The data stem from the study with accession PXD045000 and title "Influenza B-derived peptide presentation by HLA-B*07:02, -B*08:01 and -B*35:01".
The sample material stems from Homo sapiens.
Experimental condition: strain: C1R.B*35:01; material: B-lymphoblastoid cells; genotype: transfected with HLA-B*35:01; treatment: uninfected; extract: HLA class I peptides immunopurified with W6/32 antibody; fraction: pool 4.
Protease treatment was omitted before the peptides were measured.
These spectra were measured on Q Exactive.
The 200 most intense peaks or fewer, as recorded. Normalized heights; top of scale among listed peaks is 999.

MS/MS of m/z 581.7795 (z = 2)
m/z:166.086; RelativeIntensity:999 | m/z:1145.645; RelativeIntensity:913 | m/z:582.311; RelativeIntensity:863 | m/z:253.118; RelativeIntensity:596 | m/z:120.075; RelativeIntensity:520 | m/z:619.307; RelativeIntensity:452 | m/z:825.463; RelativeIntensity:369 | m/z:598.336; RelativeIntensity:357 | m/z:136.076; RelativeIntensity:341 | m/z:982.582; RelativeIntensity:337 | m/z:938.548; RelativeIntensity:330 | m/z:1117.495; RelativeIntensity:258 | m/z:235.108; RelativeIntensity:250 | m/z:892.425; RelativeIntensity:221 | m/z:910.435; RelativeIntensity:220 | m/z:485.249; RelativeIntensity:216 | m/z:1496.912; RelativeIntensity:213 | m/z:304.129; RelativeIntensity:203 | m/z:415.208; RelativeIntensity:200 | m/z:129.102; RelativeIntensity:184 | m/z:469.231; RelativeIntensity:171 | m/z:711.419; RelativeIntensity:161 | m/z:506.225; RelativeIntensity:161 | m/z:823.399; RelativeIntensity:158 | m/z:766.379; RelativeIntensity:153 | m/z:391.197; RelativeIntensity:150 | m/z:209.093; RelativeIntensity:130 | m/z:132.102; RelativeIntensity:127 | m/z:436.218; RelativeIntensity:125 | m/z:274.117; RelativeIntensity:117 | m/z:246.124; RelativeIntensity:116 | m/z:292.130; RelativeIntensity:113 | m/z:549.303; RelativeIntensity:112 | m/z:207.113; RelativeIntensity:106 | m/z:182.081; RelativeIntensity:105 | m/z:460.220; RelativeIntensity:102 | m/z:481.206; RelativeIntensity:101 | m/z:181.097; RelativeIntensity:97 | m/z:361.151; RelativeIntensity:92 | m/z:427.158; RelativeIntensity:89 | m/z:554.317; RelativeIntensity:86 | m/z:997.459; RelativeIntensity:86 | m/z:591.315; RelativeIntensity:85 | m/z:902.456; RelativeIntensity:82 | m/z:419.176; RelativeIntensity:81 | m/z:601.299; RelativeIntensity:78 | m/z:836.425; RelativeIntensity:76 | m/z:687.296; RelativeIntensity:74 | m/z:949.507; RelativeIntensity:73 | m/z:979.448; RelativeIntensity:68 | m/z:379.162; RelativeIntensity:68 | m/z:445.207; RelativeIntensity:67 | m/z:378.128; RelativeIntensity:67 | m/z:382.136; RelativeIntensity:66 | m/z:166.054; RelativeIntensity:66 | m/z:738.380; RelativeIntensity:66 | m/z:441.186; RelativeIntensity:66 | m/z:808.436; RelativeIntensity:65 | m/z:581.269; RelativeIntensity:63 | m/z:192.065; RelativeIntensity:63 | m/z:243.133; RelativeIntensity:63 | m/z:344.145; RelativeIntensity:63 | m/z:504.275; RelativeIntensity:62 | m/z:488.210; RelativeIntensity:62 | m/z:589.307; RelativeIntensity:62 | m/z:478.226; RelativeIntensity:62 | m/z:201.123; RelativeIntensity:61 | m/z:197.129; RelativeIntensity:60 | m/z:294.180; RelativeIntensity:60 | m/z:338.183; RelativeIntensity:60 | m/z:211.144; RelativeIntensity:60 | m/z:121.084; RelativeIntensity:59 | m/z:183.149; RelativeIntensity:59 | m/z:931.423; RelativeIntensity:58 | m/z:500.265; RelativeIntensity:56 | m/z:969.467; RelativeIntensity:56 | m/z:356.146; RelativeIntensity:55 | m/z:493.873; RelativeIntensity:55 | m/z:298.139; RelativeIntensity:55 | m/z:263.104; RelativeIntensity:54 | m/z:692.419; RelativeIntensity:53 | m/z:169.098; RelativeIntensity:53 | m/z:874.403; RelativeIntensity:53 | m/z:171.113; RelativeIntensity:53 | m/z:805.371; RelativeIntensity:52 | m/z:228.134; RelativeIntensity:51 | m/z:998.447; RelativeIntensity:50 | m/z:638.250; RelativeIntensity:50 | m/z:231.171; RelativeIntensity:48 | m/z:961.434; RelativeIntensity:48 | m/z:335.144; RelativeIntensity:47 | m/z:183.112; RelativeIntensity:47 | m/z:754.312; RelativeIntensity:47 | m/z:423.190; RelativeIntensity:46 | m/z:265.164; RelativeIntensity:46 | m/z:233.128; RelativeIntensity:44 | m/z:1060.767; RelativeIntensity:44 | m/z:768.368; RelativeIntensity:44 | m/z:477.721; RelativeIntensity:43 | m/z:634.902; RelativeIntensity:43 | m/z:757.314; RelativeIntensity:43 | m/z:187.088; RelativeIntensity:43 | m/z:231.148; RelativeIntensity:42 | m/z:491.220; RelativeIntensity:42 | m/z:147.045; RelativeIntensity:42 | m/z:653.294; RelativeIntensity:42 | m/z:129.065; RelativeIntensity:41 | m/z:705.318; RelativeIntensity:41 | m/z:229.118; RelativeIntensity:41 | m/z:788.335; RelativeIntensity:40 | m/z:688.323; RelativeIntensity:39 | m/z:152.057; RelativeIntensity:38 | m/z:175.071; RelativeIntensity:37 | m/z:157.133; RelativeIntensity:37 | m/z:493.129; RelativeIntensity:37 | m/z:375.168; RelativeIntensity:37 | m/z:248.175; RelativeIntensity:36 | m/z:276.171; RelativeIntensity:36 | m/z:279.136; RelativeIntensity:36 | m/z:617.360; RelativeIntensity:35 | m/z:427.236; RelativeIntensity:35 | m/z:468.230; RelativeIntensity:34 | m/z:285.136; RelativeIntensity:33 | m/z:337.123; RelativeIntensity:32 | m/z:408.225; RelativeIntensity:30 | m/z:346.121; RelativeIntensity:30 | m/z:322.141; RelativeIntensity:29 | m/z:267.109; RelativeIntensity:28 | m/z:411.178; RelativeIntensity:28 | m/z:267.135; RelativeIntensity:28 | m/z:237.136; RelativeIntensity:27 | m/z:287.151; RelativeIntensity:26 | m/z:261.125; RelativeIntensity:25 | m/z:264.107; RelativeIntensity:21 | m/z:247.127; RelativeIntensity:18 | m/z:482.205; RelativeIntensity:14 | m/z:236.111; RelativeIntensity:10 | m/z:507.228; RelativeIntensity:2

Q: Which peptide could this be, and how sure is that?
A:
- KFDDIFGSSF, probability 99%

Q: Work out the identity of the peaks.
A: 166.086 (y1), 235.108 (y2-H2O), 236.111 (y2-H2O isotope), 248.175 (a2), 253.118 (y2), 274.117 (internal FGS-H2O), 276.171 (b2), 292.130 (internal FGS), 322.141 (y3-H2O), 344.145 (internal DDI), 378.128 (internal FDD), 379.162 (y4-H2O), 391.197 (b3), 478.226 (a4), 488.210 (b4-H2O), 506.225 (b4), 507.228 (b4 isotope), 591.315 (a5), 601.299 (b5-H2O), 619.307 (b5), 738.380 (a6), 766.379 (b6), 823.399 (b7), 892.425 (b8-H2O), 910.435 (b8), 969.467 (a9), 979.448 (b9-H2O), 997.459 (b9)

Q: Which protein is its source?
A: Huntingtin-interacting protein 1 (HIP1, O00291), residues 346 to 355.

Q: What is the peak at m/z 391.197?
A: The ion at m/z 391.197 is b3, corresponding to the first 3 residues (KFD), charge 1+.